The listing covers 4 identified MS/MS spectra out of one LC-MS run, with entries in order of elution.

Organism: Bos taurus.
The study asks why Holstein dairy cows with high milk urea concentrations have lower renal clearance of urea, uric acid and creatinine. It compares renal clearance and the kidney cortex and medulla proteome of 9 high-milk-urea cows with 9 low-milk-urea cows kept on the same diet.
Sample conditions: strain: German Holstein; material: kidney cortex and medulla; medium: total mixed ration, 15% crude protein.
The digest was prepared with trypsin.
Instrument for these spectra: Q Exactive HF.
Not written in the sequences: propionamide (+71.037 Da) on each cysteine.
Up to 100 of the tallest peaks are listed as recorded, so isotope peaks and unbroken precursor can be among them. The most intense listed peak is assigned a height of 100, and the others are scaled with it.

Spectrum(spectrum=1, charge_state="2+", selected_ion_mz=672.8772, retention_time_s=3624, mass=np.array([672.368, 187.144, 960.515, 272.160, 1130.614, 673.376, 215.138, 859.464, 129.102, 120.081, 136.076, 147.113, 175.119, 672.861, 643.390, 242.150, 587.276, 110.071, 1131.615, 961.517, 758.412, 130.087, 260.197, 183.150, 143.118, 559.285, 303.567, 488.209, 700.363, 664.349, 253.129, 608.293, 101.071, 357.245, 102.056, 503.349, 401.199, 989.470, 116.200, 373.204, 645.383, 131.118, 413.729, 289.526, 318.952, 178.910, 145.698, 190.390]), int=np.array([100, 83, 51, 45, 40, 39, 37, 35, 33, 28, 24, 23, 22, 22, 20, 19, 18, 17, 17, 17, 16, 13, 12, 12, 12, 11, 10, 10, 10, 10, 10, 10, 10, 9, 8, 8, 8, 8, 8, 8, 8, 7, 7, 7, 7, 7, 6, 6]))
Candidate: TIGITTN(deam)GINLAR
Certainty: 0.99
Monoisotopic mass: 1343.7409 Da; Protein: Molybdenum cofactor biosynthesis protein 1 (MOCS1, Q1JQD7)
Ions assigned: 175.119 y(1), 187.144 a(2), 215.138 b(2), 272.160 b(3), 643.390 y(6), 758.412 y(7), 859.464 y(8), 960.515 y(9), 961.517 y(9)+i, 1130.614 y(11), 1131.615 y(11)+i

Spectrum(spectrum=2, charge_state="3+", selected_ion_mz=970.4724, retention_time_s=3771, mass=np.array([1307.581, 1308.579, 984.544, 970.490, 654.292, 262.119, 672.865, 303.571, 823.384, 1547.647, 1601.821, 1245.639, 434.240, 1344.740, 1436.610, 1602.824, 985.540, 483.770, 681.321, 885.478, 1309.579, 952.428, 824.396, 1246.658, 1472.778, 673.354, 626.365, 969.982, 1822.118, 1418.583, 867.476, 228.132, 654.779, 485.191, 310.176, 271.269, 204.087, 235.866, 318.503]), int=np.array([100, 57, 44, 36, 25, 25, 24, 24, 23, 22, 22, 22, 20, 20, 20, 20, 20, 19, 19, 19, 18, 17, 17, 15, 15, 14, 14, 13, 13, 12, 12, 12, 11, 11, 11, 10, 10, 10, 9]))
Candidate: RLLGADSATVFNVQEPEEEAANQEYK as its M+1 isotope
Certainty: 0.90
Monoisotopic mass: 2907.3886 Da; Protein: Palladin, cytoskeletal associated protein (PALLD, A0A3Q1LG90)
Ions assigned: 228.132 int(VQ), 262.119 int(FN), 310.176 y(2), 434.240 b(9)-18^2, 483.770 b(10)-18^2, 626.365 b(6), 654.292 y(11)^2, 672.865 b(13)^2, 681.321 y(5), 823.384 y(7), 867.476 b(9)-18, 885.478 b(9), 952.428 y(8), 984.544 b(10), 985.540 b(10)+i, 1245.639 b(12), 1307.581 y(11), 1308.579 y(11)+i, 1309.579 y(11)+2i, 1344.740 b(13), 1418.583 y(12)-18, 1436.610 y(12), 1472.778 b(14), 1547.647 y(13)-17, 1601.821 b(15), 1602.824 b(15)+i

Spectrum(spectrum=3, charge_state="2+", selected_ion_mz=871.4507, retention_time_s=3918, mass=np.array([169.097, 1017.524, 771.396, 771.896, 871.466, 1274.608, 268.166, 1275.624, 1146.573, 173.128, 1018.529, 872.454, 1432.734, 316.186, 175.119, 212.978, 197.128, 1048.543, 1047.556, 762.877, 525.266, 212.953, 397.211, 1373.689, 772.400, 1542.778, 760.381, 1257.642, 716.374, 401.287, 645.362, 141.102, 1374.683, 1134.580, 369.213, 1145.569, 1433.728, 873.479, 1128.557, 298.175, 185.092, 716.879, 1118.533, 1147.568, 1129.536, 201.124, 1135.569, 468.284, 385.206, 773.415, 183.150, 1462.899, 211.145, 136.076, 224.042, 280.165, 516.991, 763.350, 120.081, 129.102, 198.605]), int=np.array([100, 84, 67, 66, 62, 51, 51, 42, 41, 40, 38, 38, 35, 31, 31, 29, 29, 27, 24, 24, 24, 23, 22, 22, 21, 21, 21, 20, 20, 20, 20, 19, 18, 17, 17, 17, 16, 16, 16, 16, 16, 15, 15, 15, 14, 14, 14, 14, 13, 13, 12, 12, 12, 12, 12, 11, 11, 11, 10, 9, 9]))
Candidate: SLPAVQQ(deam)GSLDEDLIR
Certainty: 0.85
Other possibilities: SLPAVQ(deam)QGSLDEDLIR (prob. 0.15)
Monoisotopic mass: 1740.8894 Da; Protein: Ubiquitin-like modifier-activating enzyme 1 (UBA1, A3KMV5)
Ions assigned (top candidate): 141.102 int(PA-28), 169.097 int(PA), 173.128 a(2), 175.119 y(1), 183.150 int(LP-28), 201.124 b(2), 211.145 int(LP), 268.166 int(PAV), 280.165 b(3)-18, 298.175 b(3), 369.213 b(4), 401.287 y(3), 468.284 b(5), 525.266 int(PAVQQ(deam)), 645.362 y(5), 760.381 y(6), 762.877 y(14)-17^2, 771.396 y(14)^2, 771.896 y(14)^2+i, 772.400 y(14)^2+2i, 873.479 y(7), 1017.524 y(9), 1018.529 y(9)+i, 1128.557 y(10)-18, 1129.536 y(10)-17, 1146.573 y(10), 1147.568 y(10)+i, 1274.608 y(11), 1373.689 y(12), 1374.683 y(12)+i

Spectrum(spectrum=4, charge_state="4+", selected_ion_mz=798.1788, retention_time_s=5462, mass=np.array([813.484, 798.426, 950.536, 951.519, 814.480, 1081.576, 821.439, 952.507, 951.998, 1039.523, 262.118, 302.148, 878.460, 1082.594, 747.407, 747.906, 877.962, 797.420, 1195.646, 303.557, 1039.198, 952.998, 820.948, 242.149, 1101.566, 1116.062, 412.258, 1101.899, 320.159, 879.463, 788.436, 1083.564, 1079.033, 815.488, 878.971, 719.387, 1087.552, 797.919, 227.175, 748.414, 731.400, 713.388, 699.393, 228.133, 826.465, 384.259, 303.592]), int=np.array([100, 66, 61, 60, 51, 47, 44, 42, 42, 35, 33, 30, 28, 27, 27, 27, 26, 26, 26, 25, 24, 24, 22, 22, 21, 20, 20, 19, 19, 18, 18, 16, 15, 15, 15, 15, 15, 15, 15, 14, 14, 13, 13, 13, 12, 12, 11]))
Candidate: AFTLGLAGLLGDGVFN(deam)FGELLMHPVLESLR as its M+2 isotope
Certainty: 0.85
Monoisotopic mass: 3186.6787 Da; Protein: 26S proteasome non-ATPase regulatory subunit 13 (PSMD13, Q5E964)
Ions assigned: 227.175 int(LL), 242.149 int(GLA), 302.148 b(3)-18, 320.159 b(3), 699.393 y(6)-17, 713.388 b(8)-18, 731.400 b(8), 747.407 y(13)^2, 747.906 y(13)^2+i, 748.414 y(13)^2+2i, 813.484 y(7), 814.480 y(7)+i, 815.488 y(7)+2i, 820.948 y(14)^2, 826.465 b(9)-18, 950.536 y(8), 951.998 y(16)^2, 952.507 y(16)^2+i, 1079.033 y(19)-17^2, 1081.576 y(9), 1087.552 y(19)^2, 1116.062 y(20)^2